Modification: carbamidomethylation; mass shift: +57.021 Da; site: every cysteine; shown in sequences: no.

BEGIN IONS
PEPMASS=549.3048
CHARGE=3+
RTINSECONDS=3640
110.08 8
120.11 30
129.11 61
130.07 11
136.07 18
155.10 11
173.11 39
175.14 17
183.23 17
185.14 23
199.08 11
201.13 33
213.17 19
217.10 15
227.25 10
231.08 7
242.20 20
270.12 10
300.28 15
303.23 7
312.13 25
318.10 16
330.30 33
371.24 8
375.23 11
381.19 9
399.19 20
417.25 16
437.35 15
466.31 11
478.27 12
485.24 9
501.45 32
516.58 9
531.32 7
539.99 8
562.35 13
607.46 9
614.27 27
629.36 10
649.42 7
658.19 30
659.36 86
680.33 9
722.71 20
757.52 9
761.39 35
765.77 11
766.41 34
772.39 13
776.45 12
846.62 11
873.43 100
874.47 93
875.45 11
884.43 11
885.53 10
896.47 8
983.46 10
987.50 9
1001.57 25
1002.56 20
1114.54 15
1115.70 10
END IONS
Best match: RTENLFILPASQTR
Match confidence: 99%
Also possible: -
PTMs: none
Backbone bonds with an ion: 6 of 13
Neutral mass: 1644.893 Da
Residues whose order the peaks leave open: R1-L5, A10-T13
Fragment assignments: immonium F 120.11 | a1 129.11 | y1 175.14 | y6^2 330.30 | b6^2 381.19 | b8-H2O^2 485.24 | y5 562.35 | b5 614.27 | y6 659.36 | b6 761.39 | y7 772.39 | b8 987.50

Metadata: The sample: organism: Salmonella enterica serovar Typhimurium; material: cells; medium: M9CA medium with glucose. Proteolysis: trypsin. The instrument in this experiment was Orbitrap Fusion Lumos. Fragment m/z values are accurate only to about 0.5.